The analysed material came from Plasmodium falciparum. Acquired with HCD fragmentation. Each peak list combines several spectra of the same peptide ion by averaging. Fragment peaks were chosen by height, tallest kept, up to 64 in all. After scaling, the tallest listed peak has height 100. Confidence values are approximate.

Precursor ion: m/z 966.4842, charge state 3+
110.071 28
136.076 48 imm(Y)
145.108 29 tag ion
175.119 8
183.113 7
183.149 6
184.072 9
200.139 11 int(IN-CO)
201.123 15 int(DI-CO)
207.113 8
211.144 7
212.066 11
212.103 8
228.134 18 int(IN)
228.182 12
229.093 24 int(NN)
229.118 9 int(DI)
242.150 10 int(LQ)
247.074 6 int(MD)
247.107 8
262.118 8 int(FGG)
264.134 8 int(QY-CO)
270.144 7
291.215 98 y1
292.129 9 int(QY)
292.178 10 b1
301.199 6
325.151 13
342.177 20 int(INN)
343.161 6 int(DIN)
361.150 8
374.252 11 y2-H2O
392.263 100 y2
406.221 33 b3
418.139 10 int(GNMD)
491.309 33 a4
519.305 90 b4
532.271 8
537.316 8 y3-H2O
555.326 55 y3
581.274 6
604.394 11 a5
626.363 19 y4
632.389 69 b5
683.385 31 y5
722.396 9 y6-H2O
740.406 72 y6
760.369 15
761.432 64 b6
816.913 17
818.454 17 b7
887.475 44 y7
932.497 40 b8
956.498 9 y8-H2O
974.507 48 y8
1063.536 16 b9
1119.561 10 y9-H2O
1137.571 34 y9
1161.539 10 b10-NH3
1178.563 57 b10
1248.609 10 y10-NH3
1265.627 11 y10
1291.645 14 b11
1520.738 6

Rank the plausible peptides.
[iTRAQ4plex]-FGGLLEGNMDINNLQYSFGGAYTK[iTRAQ4plex] (99%)

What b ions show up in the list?
b1, b3, b4, b5, b6, b7, b8, b9, b10 and b11.

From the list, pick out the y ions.
y1, y2, y3, y4, y5, y6, y7, y8, y9 and y10.